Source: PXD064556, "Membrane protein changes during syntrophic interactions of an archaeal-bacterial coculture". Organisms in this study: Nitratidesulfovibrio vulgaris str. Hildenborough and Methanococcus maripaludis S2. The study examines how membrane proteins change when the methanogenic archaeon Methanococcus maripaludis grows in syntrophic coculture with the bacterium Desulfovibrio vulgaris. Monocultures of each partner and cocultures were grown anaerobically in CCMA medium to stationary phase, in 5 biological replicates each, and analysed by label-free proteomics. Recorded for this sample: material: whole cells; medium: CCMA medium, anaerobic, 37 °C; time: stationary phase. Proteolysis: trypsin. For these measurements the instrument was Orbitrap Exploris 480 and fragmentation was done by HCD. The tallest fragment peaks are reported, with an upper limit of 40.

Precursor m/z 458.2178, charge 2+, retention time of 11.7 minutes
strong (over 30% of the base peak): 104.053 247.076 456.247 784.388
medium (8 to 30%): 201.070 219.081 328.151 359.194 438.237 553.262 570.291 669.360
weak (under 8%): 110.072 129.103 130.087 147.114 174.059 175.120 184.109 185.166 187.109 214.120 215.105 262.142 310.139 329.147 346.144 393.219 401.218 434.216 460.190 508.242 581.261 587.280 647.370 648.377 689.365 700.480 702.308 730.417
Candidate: MDVNPPDK, probability 99%
Mods: none
Explained intensity: 82%
Bond coverage: 7 of 7
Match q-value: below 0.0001
Taxon: Methanococcus maripaludis
Peaks accounted for: y4 456.247 | M immonium 104.053 | y7 784.388 | b2 247.076 | y5 570.291 | y6 669.360 | a2 219.081 | y3 359.194 | y5-NH3 553.262 | y4-H2O 438.237 | y1-H2O 129.103 | internal PPD 310.139 | b3 346.144 | internal DVN 329.147 | internal VN 214.120 | y1 147.114 | internal DV-CO 187.109 | internal DV 215.105 | y2 262.142 | b4 460.190 | y1-NH3 130.087